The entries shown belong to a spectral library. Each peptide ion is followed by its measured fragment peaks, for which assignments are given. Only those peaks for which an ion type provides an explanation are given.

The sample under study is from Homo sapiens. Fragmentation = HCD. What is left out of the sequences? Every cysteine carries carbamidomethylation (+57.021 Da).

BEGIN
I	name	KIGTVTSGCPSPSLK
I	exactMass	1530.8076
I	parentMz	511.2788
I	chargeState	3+
m/e	norm. int.	Annotation
129.103	494	y1-H2O
130.087	192	y1-NH3
133.044	672	imm(C(cam))
141.103	92	b3-H2O(2+)
147.114	353	y1
240.136	398	internal GTV-H2O
258.146	105	internal GTV
260.199	128	y2
314.689	275	y6(2+)
400.259	70	b4
426.275	66	y4-H2O
444.285	546	y4
499.328	149	b5
531.318	140	y5
582.367	65	b6-H2O
600.377	92	b6
610.362	99	y6-H2O
628.371	1000	y6
687.410	69	b7
744.430	137	b8
END
Certainty: 99%

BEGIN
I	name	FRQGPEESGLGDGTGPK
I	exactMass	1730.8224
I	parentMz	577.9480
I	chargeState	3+
m/e	norm. int.	Annotation
102.056	177	imm(E)
120.081	195	imm(F)
127.087	41	internal GP-CO
131.082	38	internal GT-CO
155.082	35	internal GP
159.077	36	internal GT
244.167	89	y2
287.149	94	b2-NH3
301.188	171	y3
304.177	39	b2
372.699	31	y8(2+)
402.237	30	y4
432.236	33	b3
441.245	26	y5-H2O
459.259	222	y5
472.228	39	b4-NH3
489.258	161	b4
574.285	127	y6
613.288	37	internal PEESGL
631.305	1000	y7
687.355	107	a6
715.349	237	b6
744.389	155	y8
801.410	357	y9
816.398	83	a7
844.397	181	b7
888.447	197	y10
960.456	53	a9
970.437	51	b9-H2O
988.449	267	b9
END
Certainty: 99%

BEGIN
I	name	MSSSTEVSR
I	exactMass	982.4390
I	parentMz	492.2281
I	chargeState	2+
m/e	norm. int.	Annotation
72.081	90	imm(V)
74.061	39	imm(T)
84.045	104	imm(E-H2O)
102.055	70	imm(E)
104.053	1000	imm(M)
112.087	49	imm(R-NH3)
147.077	44	internal SS-CO
157.061	33	internal SS-H2O
158.093	53	y1-NH3
175.072	50	internal SS
175.119	130	y1
191.085	452	a2
201.069	45	b2-H2O
219.080	267	b2
262.151	76	y2
288.102	92	b3-H2O
330.669	32	y6-H2O(2+)
361.219	123	y3
490.263	115	y4
591.311	177	y5
678.341	197	y6
747.363	27	y7-H2O
765.374	406	y7
834.395	39	y8-H2O
852.405	325	y8
END
Certainty: 99%

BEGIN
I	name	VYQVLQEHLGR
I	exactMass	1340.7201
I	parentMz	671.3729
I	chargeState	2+
m/e	norm. int.	Annotation
110.072	339	imm(H)
136.076	728	imm(Y)
175.120	524	y1
232.142	204	y2
235.145	394	a2
263.140	127	b2
292.131	258	internal YQ
345.226	85	y3
391.198	518	b3
482.286	326	y4
531.302	85	y9-H2O(2+)
531.793	296	y9-NH3(2+)
611.327	291	y5
621.832	197	y10(2+)
739.388	585	y6
852.471	1000	y7
951.533	521	y8
1079.612	472	y9
END
Certainty: 99%